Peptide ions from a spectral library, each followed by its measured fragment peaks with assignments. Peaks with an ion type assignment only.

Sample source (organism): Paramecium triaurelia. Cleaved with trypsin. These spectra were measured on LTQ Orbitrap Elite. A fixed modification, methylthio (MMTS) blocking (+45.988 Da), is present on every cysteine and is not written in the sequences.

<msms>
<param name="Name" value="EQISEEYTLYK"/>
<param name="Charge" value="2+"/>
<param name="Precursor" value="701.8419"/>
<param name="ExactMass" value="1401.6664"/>
<masses>102.055 136.076 173.129 201.124 217.082 230.114 240.097 258.108 310.176 353.181 371.193 440.216 524.308 687.376 816.415 945.456 1014.479 1032.488 1145.571</masses>
<heights>9 6 4 6 6 5 60 61 19 13 6 7 13 16 22 22 9 100 51</heights>
<assignment>"a(1)" "imm(Y)" "int(IS-CO)" "int(IS)" "int(SE)" "a(2)" "b(2)-H2O" "b(2)" "y(2)" "b(3)-H2O" "b(3)" "b(4)-H2O" "y(4)" "y(5)" "y(6)" "y(7)" "y(8)-H2O" "y(8)" "y(9)"</assignment>
</msms>
ID confidence: 0.99

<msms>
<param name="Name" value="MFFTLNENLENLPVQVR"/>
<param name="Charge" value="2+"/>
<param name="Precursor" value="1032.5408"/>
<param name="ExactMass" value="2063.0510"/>
<masses>120.080 175.118 249.123 251.121 274.187 279.116 378.180 396.192 402.245 426.184 509.225 527.233 598.367 622.308 640.317 711.449 737.334 825.493 883.405 954.538 1024.010 1067.622 1110.528 1181.664 1310.706 1407.731 1424.750 1466.704 1537.836 1638.880</masses>
<heights>5 9 5 19 7 28 5 4 13 12 16 14 100 8 4 17 4 26 7 36 5 18 6 35 23 8 53 7 17 12</heights>
<assignment>"imm(F)" "y(1)" "int(FT)" "a(2)" "y(2)" "b(2)" "int(FFT-H2O)" "int(FFT)" "y(3)" "b(3)" "b(4)-H2O" "b(4)" "y(5)" "b(5)-H2O" "b(5)" "y(6)" "b(6)-NH3" "y(7)" "b(7)" "y(8)" "prec-NH3^2" "y(9)" "b(9)" "y(10)" "y(11)" "y(12)-NH3" "y(12)" "b(12)" "y(13)" "y(14)"</assignment>
</msms>
ID confidence: 0.90

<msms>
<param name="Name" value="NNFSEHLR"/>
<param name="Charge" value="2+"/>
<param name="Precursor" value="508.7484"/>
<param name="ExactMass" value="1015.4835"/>
<masses>110.071 120.080 175.118 201.098 212.066 229.093 288.202 359.134 376.160 394.706 425.261 451.725 500.234 554.305 641.336 788.405</masses>
<heights>30 21 18 7 19 44 14 8 12 12 24 14 57 24 100 79</heights>
<assignment>"imm(H)" "imm(F)" "y(1)" "a(2)" "b(2)-NH3" "b(2)" "y(2)" "b(3)-NH3" "b(3)" "y(6)^2" "y(3)" "y(7)^2" "prec-NH3^2" "y(4)" "y(5)" "y(6)"</assignment>
</msms>
ID confidence: 0.99

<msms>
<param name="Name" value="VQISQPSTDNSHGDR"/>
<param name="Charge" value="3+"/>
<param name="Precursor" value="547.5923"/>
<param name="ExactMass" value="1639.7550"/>
<masses>101.071 175.120 200.139 211.108 214.153 216.099 228.135 242.149 311.172 329.183 341.219 451.192 484.227 494.710 534.230 543.235 571.260 598.256 650.781 685.304 707.322 762.839 800.329 901.378 988.410 1067.451 1085.462</masses>
<heights>13 7 8 25 9 25 100 4 14 6 11 4 6 6 7 88 5 24 10 10 9 4 8 12 15 5 85</heights>
<assignment>"imm(Q)" "y(1)" "a(2)" "b(2)-NH3" "int(QI-CO)" "int(SQ)" "b(2)" "int(QI)" "int(QIS-H2O)" "int(QIS)" "b(3)" "y(8)^2" "y(4)" "y(9)^2" "y(10)-H2O^2" "y(10)^2" "y(5)" "y(11)-H2O^2" "y(12)^2" "y(6)" "y(13)^2" "y(14)-NH3^2" "y(7)" "y(8)" "y(9)" "y(10)-H2O" "y(10)"</assignment>
</msms>
ID confidence: 0.99

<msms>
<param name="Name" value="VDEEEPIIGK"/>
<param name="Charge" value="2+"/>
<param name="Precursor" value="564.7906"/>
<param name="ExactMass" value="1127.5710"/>
<masses>147.112 187.109 204.134 317.217 344.145 503.162 527.355 638.385 656.398 785.441 896.473 914.483 1011.501 1029.510</masses>
<heights>11 47 41 40 16 11 85 17 32 47 14 86 12 100</heights>
<assignment>"y(1)" "a(2)" "y(2)" "y(3)" "b(3)" "int(DEEE)" "y(5)" "y(6)-H2O" "y(6)" "y(7)" "y(8)-H2O" "y(8)" "y(9)-H2O" "y(9)"</assignment>
</msms>
ID confidence: 0.99